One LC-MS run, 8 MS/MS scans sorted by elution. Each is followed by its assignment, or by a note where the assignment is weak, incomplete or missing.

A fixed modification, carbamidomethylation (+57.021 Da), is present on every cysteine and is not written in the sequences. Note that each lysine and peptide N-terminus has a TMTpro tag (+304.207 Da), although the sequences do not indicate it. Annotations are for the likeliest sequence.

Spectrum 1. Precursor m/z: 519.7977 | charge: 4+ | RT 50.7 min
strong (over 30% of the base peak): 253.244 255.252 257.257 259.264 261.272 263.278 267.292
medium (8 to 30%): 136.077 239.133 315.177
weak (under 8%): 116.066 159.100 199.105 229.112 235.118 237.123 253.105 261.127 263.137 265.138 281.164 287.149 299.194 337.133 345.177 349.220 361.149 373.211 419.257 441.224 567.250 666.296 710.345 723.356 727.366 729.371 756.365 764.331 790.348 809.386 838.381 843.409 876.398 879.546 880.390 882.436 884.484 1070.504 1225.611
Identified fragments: no ion series assigned
Candidates: no confident match

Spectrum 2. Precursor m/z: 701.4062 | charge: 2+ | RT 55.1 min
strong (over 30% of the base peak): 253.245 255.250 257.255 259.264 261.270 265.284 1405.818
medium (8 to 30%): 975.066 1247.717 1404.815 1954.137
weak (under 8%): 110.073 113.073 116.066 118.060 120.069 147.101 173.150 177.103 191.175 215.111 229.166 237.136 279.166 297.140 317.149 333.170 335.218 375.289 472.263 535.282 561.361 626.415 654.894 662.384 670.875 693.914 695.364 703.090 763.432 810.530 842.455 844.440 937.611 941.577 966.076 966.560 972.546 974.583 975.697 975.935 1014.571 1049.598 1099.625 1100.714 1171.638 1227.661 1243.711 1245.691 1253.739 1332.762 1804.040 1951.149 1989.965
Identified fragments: no ion series assigned
Candidates: unidentified

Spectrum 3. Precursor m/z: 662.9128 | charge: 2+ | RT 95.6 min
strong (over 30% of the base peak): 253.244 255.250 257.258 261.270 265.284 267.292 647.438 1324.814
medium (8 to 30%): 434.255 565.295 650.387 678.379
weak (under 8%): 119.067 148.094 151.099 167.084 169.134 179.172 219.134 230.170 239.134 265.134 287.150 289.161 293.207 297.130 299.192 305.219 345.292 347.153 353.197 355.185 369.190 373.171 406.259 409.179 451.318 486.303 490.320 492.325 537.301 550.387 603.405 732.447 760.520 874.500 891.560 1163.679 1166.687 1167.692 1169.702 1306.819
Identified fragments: 451.318 [y1+] | 550.387 [y2+] | 647.438 [y3+] | 406.259 [b1+] | 678.379 [b4+] | 874.500 [b6+]
Candidates:
1) TSQGPVK (40%)

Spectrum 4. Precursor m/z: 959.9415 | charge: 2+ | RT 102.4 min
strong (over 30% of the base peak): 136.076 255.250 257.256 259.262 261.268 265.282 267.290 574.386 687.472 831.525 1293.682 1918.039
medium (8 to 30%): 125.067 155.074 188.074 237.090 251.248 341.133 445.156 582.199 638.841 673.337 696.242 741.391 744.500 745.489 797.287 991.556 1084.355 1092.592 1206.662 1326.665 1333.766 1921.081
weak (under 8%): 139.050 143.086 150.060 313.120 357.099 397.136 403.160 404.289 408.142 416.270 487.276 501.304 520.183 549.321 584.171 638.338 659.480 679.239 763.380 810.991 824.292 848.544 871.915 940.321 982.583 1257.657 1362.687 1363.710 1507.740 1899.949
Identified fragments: no ion series assigned
Candidates: not identified

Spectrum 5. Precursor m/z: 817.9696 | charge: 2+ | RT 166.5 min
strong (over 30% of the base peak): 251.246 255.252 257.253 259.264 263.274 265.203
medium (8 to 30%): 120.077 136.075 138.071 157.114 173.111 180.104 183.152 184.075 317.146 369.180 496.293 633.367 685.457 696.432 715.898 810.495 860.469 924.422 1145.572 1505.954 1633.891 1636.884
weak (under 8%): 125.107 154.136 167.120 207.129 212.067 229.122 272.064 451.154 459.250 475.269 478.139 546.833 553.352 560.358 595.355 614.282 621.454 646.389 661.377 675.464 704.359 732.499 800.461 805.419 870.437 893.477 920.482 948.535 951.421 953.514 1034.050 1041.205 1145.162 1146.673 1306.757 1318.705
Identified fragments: no ion series assigned
Candidates: no peptide assigned

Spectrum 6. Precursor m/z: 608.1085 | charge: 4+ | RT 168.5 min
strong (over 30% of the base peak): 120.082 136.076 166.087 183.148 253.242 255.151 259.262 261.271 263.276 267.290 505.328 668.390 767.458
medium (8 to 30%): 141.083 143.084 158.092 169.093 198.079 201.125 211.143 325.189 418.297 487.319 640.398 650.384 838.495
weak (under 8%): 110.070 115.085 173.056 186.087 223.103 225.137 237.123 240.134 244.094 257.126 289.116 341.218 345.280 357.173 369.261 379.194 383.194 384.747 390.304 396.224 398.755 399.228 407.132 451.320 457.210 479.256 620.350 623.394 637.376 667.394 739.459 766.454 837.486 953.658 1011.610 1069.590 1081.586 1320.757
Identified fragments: no ion series assigned
Candidates: no confident match

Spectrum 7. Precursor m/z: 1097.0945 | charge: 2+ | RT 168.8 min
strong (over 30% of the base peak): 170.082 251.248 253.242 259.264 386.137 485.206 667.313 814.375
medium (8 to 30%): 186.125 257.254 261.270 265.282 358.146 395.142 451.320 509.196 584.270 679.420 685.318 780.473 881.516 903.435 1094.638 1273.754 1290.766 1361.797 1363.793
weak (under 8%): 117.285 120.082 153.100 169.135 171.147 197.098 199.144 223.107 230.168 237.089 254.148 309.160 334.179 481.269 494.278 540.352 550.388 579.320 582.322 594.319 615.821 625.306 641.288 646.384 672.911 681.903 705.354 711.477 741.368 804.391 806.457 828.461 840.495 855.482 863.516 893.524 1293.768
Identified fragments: no ion series assigned
Candidates: no peptide assigned

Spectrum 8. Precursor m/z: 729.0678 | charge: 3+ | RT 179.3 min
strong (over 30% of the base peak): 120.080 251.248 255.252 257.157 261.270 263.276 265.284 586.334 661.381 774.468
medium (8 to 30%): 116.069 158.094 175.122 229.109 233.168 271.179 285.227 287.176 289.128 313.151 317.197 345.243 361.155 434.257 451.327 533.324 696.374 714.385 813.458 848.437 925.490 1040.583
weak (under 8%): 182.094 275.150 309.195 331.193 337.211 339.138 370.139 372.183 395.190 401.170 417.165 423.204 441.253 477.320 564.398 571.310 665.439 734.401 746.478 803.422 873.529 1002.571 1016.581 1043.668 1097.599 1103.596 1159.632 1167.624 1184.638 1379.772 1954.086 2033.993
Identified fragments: no ion series assigned
Candidates: no confident match

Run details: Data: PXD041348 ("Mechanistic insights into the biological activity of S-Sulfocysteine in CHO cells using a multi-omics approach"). The material is from Cricetulus griseus. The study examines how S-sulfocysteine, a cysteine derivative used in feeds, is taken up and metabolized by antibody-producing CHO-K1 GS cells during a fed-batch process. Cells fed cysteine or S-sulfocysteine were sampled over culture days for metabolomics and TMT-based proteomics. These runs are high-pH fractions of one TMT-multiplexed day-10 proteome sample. Cell pellets lysed in RIPA, reduced/alkylated, on-bead trypsin digestion (KingFisher), TMTpro 16plex labeling, mixed, high-pH reversed-phase fractionation; nanoLC on Aurora C18 column with timsTOF Pro in DDA-PASEF positive mode. Sample details: run type: fraction series; strain: CHO-K1 GS; material: cells; extract: tryptic peptides, high pH reversed-phase fraction; fraction: fraction 3. Proteolysis was carried out with trypsin. Measurements were performed with timsTOF Pro as the instrument.